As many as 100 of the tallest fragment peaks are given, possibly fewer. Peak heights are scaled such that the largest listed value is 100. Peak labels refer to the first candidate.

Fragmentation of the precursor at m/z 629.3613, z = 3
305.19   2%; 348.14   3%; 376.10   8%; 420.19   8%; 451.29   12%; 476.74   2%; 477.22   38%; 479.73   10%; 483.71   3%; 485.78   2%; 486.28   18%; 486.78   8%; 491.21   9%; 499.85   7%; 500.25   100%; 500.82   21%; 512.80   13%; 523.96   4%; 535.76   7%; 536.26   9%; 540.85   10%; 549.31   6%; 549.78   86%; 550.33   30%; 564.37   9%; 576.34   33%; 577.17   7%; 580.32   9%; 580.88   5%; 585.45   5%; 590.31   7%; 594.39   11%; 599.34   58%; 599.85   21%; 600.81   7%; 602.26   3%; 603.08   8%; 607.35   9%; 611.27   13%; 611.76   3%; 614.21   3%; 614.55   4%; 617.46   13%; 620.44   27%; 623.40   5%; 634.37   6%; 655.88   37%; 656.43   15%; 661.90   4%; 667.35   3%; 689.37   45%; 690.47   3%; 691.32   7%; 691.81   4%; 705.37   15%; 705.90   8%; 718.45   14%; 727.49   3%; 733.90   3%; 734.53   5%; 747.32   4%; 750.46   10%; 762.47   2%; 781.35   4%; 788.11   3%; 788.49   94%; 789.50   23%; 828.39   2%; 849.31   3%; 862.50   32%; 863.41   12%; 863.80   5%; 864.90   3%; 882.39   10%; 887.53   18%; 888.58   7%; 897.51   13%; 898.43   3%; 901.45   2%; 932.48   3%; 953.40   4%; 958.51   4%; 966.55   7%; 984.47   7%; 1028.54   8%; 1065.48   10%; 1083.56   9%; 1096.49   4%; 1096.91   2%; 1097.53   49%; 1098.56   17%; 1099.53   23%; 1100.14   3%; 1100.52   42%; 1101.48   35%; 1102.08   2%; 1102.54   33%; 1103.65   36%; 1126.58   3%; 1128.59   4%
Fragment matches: 420.19: y(4), 477.22: y(5) +G, 576.34: y(6) +V, 689.37: y(7) +L, 788.49: y(8) +V, 887.53: y(9) +V, 512.80: y(10)++ +H, 634.37: b(3) +[TMTpro]-LSE, 862.50: b(5) +ID, 500.25: b(6)++ +H, 549.78: b(7)++ +V, 599.34: b(8)++ +V, 655.88: b(9)++ +L, 705.37: b(10)++ +V, 733.90: b(11)++ +G, 762.47: b(12)++ +G, 540.85: b(7)-H2O++, 577.17: y(6) iso1, 690.47: y(7) iso1, 789.50: y(8) iso1, 863.41: b(5) iso1, 888.58: y(9) iso1
Best candidate: [TMTpro]-LSEIDHVVLVGGSTR
Probability correct: 0.99
Modified residues: a TMTpro tag on the N-terminus; Formula: C76[13C]7H141N21[15N]2O26; Theoretical neutral mass: 1885.0594 Da; Share of listed intensity explained: 46%; Measured neutral mass: 1885.062 Da; Peptide ends: one end was not made by the enzyme

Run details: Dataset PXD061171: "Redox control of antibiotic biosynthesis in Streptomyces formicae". The sample is from Streptomyces formicae. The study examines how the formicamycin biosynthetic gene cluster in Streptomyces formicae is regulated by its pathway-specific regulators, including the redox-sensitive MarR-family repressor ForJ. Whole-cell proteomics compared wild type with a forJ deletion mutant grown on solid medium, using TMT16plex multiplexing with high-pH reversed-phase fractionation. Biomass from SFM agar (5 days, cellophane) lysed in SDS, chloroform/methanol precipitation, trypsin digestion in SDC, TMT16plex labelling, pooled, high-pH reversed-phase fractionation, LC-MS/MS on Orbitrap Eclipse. The proteins were cleaved with trypsin. Acquired on Orbitrap Eclipse with CID. The fragment scans are low resolution (about ±0.5 m/z).